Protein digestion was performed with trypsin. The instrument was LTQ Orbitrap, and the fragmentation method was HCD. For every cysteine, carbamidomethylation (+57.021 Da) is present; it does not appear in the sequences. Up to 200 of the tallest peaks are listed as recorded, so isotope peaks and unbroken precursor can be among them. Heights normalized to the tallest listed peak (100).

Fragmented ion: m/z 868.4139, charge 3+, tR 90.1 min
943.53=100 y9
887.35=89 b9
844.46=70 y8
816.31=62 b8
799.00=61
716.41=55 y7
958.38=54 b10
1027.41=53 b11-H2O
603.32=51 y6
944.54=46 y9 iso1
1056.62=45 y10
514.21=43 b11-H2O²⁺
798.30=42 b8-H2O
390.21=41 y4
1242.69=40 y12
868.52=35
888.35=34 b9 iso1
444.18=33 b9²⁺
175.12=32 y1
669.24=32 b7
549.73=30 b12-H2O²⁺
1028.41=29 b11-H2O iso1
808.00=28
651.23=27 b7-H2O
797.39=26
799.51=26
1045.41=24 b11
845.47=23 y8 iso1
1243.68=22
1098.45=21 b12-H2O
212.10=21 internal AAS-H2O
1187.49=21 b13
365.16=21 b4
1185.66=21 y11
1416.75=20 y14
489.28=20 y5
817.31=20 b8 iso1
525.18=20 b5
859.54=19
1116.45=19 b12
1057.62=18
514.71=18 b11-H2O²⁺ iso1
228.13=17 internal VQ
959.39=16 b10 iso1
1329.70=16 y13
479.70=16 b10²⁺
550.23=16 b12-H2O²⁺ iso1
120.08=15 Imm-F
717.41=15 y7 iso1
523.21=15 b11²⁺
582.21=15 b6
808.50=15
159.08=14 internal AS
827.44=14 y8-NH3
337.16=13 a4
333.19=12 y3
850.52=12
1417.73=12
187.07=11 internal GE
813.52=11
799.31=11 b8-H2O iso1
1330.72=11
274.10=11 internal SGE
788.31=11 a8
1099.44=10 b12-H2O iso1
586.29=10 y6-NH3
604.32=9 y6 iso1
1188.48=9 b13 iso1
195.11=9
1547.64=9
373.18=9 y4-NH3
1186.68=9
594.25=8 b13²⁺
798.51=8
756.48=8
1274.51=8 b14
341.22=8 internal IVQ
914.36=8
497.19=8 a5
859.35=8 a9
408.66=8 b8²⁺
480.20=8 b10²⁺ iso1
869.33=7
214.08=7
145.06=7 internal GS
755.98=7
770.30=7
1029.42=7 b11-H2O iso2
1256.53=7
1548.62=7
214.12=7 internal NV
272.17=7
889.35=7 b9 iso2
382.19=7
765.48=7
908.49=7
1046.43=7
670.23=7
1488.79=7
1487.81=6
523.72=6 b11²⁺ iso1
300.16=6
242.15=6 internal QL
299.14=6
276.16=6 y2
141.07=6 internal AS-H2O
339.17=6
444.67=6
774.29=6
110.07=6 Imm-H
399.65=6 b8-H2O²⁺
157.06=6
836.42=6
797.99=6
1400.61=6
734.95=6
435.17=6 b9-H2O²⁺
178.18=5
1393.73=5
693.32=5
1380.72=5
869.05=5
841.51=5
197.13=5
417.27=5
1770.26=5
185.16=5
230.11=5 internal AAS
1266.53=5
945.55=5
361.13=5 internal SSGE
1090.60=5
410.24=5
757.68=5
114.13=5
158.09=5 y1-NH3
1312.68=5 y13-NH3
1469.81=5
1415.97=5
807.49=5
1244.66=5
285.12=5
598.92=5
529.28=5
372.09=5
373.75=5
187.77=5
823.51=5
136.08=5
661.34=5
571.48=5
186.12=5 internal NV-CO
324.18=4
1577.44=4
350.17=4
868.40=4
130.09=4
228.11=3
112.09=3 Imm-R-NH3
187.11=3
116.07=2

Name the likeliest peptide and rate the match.
(+42.01)-AGGHCGSFAASAASSGEIVQLNVGGTR
Match confidence: very high
Next best: -